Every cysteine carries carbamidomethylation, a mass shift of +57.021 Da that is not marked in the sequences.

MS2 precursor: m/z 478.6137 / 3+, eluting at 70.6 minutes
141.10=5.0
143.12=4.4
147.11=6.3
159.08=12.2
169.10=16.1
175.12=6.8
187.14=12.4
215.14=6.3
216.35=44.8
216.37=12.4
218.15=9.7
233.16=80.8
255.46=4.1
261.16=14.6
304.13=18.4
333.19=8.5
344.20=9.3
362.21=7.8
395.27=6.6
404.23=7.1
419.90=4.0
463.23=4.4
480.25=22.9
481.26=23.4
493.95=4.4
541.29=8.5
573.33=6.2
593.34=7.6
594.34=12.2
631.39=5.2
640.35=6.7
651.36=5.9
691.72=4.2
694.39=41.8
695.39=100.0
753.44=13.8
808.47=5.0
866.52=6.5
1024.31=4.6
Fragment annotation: 147.11 is y1 | 218.15 is y2 | 404.23 is y3 | 541.29 is y4 | 640.35 is y5 | 753.44 is y6 | 866.52 is y7 | 159.08 is b2 | 573.33 is y10-17^2 | 480.25 is b5-17
Proposed sequence: TGLQPALLVHWAK (prob. 99%)
PTMs: none | Formula: C68H108N18O16 | Theoretical neutral mass: 1432.8191 Da | Mass error: +0.1 ppm | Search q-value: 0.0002 | Protein: E3 SUMO-protein ligase RanBP2 (RANBP2, A0A3Q1LLS4) | Protein positions: 650-662 | Organism: Bos taurus | Neutral mass: 1432.819 Da | Residues whose order the peaks leave open: T1-G2, L3-A6
Probably mixed in: FITIFGTR, 2+, precursor 477.77. Ions: 175.12 is y1 | 261.16 is b2 | 333.19 is y3 | 362.21 is b3 | 593.34 is y5 | 694.39 is y6

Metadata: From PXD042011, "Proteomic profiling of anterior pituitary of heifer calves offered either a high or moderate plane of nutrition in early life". Species: Bos taurus. Proteins were digested with trypsin. Mass spectrometer Q Exactive HF, fragmentation HCD.